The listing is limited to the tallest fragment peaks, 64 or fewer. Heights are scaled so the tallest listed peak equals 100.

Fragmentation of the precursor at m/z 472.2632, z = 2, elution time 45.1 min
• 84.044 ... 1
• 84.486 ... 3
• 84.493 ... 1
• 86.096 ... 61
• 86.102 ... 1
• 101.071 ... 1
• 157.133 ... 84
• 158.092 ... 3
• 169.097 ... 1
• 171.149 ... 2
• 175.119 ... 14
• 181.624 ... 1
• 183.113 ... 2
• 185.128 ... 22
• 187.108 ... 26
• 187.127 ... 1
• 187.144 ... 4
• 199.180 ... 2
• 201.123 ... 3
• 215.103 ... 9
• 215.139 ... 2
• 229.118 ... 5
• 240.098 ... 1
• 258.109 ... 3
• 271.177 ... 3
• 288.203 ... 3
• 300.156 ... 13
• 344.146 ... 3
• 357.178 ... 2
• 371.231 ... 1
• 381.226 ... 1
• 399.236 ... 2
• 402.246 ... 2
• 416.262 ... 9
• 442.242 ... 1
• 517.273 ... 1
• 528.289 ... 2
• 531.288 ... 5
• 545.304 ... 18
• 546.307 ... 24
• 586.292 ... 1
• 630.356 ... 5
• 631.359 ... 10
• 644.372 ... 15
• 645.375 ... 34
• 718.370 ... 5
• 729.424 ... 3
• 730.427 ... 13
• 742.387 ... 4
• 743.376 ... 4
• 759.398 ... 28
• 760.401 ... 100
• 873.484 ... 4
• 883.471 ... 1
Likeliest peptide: DVVVENLR
P(correct): 0.99
PTMs: none
Calculated mass: 942.5134 Da
Mass error: -1.7 ppm
Explained intensity: 24%
Bond coverage: 6 of 7
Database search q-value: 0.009
Neutral mass: 942.512 Da
Matched peaks: 175.119 = y1, 288.203 = y2, 402.246 = y3, 531.288 = y4, 630.356 = y5, 729.424 = y6, 215.103 = b2, 158.092 = y1-NH3, 271.177 = y2-NH3, 187.108 = a2, 357.178 = internal ENL, 84.044 = Imm-E-H2O, 86.096 = Imm-L/I

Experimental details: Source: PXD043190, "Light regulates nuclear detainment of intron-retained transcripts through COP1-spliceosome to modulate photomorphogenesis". The sample was prepared from Arabidopsis thaliana. Recorded for this sample: genotype: DCS3 overexpression (HA tag); treatment: immunoprecipitation bait DCS3 (HA tag). Digestion enzyme: trypsin. Acquired on Orbitrap Fusion with HCD.